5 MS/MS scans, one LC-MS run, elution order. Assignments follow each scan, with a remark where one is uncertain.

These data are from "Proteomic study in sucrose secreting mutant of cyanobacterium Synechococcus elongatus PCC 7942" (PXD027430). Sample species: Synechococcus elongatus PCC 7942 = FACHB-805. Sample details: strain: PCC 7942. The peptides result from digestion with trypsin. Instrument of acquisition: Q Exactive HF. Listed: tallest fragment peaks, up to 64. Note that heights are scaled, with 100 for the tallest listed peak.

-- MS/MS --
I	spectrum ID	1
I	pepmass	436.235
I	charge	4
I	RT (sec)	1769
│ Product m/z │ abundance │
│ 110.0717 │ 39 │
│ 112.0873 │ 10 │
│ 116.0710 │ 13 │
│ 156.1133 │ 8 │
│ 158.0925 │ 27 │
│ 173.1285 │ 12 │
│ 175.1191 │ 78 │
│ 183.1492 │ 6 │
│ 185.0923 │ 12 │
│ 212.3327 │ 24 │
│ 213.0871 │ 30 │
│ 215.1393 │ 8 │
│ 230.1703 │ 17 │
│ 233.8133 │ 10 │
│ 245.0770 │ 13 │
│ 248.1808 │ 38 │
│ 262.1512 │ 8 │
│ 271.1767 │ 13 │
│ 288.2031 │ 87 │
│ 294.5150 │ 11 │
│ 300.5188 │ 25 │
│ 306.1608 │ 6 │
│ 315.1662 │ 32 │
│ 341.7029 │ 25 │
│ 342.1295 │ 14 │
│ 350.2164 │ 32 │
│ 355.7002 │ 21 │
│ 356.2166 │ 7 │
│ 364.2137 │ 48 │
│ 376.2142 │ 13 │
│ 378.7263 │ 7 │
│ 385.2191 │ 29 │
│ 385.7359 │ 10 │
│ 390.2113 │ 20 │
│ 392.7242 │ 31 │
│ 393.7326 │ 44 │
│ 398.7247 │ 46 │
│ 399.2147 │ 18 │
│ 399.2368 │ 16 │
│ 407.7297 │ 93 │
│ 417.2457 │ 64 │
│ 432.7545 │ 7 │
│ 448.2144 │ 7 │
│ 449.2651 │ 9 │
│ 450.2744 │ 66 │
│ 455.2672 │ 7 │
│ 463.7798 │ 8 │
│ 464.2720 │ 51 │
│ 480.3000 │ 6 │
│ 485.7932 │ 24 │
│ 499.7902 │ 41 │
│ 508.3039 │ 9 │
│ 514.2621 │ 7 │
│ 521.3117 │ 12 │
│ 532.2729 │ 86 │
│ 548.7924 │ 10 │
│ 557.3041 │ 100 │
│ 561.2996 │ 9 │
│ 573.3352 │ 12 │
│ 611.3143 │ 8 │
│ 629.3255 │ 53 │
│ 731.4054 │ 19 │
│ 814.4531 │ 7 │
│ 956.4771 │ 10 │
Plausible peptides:
1. [TMT6plex]-FRGHSLADPDELR (99%)
Mods: a TMT 6/10/11-plex tag on the N-terminus | Bond coverage: 9 of 12 | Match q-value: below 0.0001 | Taxon: Synechococcus elongatus
Assigned peaks: 110.07 is imm(H); 112.09 is imm(R-NH3); 158.09 is y1-NH3; 175.12 is y1; 185.09 is int. DP-CO; 213.09 is int. DP; 230.17 is whole tag; 245.08 is int. DE; 271.18 is y2-NH3; 288.20 is y2; 306.16 is y5-H2O^2; 315.17 is y5^2; 342.13 is int. PDE; 355.70 is b4-NH3^2; 364.21 is b4^2; 398.72 is b5-H2O^2; 399.21 is b5-NH3^2; 399.24 is y3-H2O; 407.73 is b5^2; 417.25 is y3; 455.27 is b6-H2O^2; 464.27 is b6^2; 499.79 is b7^2; 514.26 is y4-H2O; 532.27 is y4; 548.79 is b8-NH3^2; 557.30 is b8^2; 573.34 is b3-NH3; 611.31 is y5-H2O; 629.33 is y5; 814.45 is b5

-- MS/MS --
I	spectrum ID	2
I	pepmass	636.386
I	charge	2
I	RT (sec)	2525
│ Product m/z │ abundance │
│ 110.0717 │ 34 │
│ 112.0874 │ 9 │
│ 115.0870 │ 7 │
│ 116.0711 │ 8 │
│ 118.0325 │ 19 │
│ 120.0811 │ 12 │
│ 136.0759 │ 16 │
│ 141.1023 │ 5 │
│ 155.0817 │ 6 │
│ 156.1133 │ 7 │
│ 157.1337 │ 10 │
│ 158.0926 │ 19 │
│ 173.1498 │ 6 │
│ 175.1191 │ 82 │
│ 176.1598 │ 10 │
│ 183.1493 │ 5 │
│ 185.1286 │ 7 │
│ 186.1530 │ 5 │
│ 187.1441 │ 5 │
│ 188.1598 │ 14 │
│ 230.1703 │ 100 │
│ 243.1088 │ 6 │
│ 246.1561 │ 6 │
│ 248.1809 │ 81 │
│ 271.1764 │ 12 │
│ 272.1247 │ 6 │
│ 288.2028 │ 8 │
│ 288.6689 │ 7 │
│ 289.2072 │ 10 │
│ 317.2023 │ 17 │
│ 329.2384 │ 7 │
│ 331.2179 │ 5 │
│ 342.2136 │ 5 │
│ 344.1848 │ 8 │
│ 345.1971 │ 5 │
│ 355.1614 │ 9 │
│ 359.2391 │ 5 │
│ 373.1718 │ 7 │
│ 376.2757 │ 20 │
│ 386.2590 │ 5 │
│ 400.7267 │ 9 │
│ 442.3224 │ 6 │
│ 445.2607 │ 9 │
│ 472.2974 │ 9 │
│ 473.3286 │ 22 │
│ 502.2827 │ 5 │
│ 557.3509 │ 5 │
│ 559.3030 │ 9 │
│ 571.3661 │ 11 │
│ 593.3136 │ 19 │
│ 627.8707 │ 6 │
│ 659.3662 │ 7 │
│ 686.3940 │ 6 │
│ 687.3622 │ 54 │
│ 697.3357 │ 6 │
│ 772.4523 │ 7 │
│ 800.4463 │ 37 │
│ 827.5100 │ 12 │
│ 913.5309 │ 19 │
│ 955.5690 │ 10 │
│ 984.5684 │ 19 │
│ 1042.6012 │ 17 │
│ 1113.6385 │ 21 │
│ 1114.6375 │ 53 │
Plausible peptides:
1. [TMT6plex]-SQGGQLLALR (99%)
Mods: a TMT 6/10/11-plex tag on the N-terminus | Bond coverage: 9 of 9 | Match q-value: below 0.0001
Assigned peaks: 112.09 is imm(R-NH3); 158.09 is y1-NH3; 175.12 is y1; 230.17 is whole tag; 243.11 is int. QGG; 271.18 is y2-NH3; 288.20 is y2; 289.21 is a1; 317.20 is b1; 342.21 is y3-NH3; 359.24 is y3; 445.26 is b2; 502.28 is b3; 559.30 is b4; 627.87 is prec-NH3^2; 659.37 is a5; 687.36 is b5; 772.45 is a6; 800.45 is b6; 827.51 is y8; 913.53 is b7; 955.57 is y9; 984.57 is b8

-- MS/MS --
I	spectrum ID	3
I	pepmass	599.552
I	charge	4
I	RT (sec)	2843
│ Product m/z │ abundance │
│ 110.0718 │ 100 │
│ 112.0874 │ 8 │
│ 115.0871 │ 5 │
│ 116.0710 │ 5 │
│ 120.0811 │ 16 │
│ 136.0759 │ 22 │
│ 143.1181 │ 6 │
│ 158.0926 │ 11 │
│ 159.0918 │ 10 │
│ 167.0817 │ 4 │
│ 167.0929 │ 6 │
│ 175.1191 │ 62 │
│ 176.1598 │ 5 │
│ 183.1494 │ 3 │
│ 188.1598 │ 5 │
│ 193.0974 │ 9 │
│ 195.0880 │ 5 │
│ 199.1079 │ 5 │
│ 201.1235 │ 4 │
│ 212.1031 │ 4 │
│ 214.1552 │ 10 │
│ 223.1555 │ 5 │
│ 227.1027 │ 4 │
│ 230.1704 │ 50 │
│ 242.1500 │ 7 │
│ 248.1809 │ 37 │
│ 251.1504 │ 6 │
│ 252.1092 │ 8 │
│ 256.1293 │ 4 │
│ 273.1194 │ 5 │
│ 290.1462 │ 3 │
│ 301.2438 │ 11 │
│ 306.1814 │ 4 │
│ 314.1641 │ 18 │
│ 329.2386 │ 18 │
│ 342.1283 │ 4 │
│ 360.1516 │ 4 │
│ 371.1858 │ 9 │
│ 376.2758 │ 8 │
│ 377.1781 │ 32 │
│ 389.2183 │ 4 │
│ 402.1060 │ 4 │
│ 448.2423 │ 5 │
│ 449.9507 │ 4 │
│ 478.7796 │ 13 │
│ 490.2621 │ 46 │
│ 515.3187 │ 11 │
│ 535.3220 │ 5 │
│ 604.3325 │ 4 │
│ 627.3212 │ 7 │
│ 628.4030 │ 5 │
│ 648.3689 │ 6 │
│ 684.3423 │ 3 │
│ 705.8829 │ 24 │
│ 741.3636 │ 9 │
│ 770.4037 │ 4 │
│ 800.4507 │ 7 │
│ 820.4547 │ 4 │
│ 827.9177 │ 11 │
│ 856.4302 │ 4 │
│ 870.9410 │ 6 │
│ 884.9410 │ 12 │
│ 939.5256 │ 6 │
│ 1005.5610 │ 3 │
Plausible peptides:
1. [TMT6plex]-VWLGDRIPEDEDGGHLSDR (99%)
Mods: a TMT 6/10/11-plex tag on the N-terminus | Bond coverage: 16 of 18 | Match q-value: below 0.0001 | Taxon: Synechococcus elongatus
Assigned peaks: 110.07 is imm(H); 112.09 is imm(R-NH3); 158.09 is y1-NH3; 159.09 is imm(W); 167.09 is int. GH-CO; 175.12 is y1; 195.09 is int. GH; 199.11 is int. PE-CO; 201.12 is int. LS; 223.16 is int. HL-CO; 227.10 is int. PE; 230.17 is whole tag; 251.15 is int. HL; 252.11 is int. GGH; 273.12 is y2-NH3; 290.15 is y2; 301.24 is a1; 314.16 is y5^2; 329.24 is b1; 342.13 is int. PED; 360.15 is y3-NH3; 371.19 is y7^2; 377.18 is y3; 478.78 is b6^2; 490.26 is y4; 515.32 is b2; 535.32 is b7^2; 627.32 is y5; 628.40 is b3; 648.37 is b9^2; 684.34 is y6; 705.88 is b10^2; 741.36 is y7; 770.40 is b11^2; 800.45 is b5; 827.92 is b12^2; 856.43 is b13^2; 884.94 is b14^2; 939.53 is b6-NH3

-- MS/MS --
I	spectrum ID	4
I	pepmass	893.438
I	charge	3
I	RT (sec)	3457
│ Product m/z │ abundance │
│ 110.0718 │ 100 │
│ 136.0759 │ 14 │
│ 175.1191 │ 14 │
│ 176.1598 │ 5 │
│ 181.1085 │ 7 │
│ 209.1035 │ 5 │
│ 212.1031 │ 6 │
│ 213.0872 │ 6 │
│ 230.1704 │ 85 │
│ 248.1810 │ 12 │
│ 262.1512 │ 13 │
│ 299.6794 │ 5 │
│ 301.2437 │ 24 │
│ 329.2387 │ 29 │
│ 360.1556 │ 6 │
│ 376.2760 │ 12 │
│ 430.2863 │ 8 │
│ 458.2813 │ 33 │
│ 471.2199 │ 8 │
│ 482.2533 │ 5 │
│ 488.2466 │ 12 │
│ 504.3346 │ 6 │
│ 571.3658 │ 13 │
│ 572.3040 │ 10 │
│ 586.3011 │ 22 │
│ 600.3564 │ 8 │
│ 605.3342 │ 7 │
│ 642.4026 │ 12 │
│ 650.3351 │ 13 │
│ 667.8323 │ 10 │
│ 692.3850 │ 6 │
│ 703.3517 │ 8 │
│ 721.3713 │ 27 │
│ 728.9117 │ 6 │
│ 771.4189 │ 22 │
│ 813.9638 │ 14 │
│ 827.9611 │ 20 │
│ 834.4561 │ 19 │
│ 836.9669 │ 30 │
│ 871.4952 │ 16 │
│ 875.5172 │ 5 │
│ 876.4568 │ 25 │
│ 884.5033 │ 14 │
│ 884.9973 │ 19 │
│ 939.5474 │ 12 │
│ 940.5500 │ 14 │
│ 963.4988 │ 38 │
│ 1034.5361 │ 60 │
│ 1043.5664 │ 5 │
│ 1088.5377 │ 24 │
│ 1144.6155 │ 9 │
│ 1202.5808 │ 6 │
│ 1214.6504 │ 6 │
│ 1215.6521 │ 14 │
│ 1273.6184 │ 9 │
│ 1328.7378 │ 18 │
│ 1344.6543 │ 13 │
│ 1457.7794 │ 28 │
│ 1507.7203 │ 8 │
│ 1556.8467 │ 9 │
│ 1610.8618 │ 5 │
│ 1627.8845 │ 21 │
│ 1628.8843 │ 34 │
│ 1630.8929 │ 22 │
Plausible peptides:
1. [TMT6plex]-YQEALEAHYAANPDFIQPESR (99%)
Mods: a TMT 6/10/11-plex tag on the N-terminus | Bond coverage: 14 of 20 | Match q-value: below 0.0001 | Taxon: Synechococcus elongatus
Assigned peaks: 110.07 is imm(H); 136.08 is imm(Y); 175.12 is y1; 181.11 is int. AH-CO; 209.10 is int. AH; 212.10 is int. NP; 213.09 is int. PD; 230.17 is whole tag; 262.15 is y2; 360.16 is int. PDF; 471.22 is y4-NH3; 488.25 is y4; 586.30 is b8^2; 650.34 is b3; 667.83 is b9^2; 703.35 is b10^2; 721.37 is b4; 834.46 is b5; 876.46 is y7; 963.50 is b6; 1034.54 is b7; 1088.54 is y9; 1202.58 is y10; 1273.62 is y11; 1344.65 is y12; 1507.72 is y13

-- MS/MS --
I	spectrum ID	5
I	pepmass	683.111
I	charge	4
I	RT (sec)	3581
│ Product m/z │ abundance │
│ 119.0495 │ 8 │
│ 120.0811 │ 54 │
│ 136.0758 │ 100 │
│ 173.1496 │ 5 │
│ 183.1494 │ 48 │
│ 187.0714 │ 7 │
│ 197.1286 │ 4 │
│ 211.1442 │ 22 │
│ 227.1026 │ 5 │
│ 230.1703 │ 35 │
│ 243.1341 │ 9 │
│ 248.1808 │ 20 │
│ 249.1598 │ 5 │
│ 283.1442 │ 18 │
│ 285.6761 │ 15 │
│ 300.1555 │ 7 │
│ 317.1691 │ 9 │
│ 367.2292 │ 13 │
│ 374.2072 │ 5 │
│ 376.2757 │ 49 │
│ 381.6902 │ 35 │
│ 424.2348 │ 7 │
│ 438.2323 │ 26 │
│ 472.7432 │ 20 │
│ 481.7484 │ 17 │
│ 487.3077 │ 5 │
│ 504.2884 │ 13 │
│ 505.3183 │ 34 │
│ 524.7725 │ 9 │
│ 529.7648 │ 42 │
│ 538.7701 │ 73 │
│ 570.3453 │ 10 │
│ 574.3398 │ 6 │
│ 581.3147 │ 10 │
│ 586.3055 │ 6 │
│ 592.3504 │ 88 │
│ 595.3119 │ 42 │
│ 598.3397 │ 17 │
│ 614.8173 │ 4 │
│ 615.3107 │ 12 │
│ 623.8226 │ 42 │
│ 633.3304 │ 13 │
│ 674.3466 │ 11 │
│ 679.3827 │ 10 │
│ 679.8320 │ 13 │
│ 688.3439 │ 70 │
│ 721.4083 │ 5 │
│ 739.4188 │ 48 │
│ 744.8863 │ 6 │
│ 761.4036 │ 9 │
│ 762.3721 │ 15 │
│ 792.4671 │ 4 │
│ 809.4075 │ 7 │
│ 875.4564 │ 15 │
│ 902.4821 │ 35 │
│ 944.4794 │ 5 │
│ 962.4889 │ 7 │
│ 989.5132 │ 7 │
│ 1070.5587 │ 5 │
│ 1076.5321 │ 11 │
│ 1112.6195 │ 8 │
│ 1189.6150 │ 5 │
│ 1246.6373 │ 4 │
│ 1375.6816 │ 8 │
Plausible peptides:
1. [TMT6plex]-GGSVGRGGGPAYEAILAQPGRTTDGR (60%)
2. something unlisted (40%)
Assigned peaks: 136.08 is imm(Y); 381.69 is y7^2; 529.76 is y10^2; 586.31 is y11^2; 761.40 is b22^3; 762.37 is y7